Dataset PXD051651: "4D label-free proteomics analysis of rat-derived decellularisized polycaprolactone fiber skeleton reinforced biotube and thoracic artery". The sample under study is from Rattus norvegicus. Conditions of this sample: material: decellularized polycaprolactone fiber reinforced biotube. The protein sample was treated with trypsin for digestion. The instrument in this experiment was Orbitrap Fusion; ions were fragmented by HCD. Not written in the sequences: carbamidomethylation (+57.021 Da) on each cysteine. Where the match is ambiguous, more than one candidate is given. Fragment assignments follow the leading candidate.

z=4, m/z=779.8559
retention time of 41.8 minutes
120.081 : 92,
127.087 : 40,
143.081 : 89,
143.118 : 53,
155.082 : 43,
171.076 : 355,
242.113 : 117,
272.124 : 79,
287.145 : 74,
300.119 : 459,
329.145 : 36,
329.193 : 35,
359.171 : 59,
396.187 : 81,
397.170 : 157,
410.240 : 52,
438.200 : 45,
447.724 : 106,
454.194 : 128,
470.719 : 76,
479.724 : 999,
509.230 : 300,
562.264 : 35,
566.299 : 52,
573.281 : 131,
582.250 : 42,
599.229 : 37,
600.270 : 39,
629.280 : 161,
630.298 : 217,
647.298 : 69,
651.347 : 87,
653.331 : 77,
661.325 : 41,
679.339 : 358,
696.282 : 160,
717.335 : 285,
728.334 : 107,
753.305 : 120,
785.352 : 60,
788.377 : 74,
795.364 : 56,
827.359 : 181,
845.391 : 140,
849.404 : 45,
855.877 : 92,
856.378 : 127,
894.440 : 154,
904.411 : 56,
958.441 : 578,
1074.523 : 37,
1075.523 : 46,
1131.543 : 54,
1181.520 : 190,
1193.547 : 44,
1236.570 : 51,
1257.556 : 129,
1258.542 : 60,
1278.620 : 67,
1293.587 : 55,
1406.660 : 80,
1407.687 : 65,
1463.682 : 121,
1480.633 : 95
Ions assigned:
329.193	y3 +GPR
573.281	y5 +PM[Oxidation]
287.145	y5^2+
630.298	y6 +G
717.335	y7 +S
359.171	y7^2+
788.377	y8 +A
845.391	y9 +G
958.441	y10 +P[Oxidation]
479.724	y10^2+
1257.556	y13 +P[Oxidation]GE
629.280	y13^2+
827.359	y17^2+
855.877	y18^2+ +G
679.339	b8
849.404	b10 +P[Oxidation]G
1074.523	b12 +PQ
1131.543	b13 +G
1278.620	b14 +F
1406.660	b15 +Q
1463.682	b16 +G
894.440	y10-CH4SO
447.724	y10-CH4SO^2+
470.719	y10-H2O^2+
1193.547	y13-CH4SO
795.364	y17-CH4SO^2+
661.325	b8-H2O
143.118	a2
651.347	a8
127.087	int. GP-CO
143.081	int. P[Oxidation]G-CO
155.082	int. GP
171.076	int. P[Oxidation]G
242.113	int. P[Oxidation]GA
300.119	int. P[Oxidation]GE
329.145	int. P[Oxidation]GAS
396.187	int. P[Oxidation]GPQ
397.170	int. PP[Oxidation]GE
438.200	int. P[Oxidation]GPP[Oxidation]G
599.229	int. P[Oxidation]GEP[Oxidation]GE
120.081	imm. F
856.378	y18^2+ iso1
1075.523	b12 iso1
Sequences that fit:
- GLP[Oxidation]GPP[Oxidation]GAP[Oxidation]GPQGFQGPP[Oxidation]GEP[Oxidation]GEP[Oxidation]GASGPM[Oxidation]GPR - long shot, 35%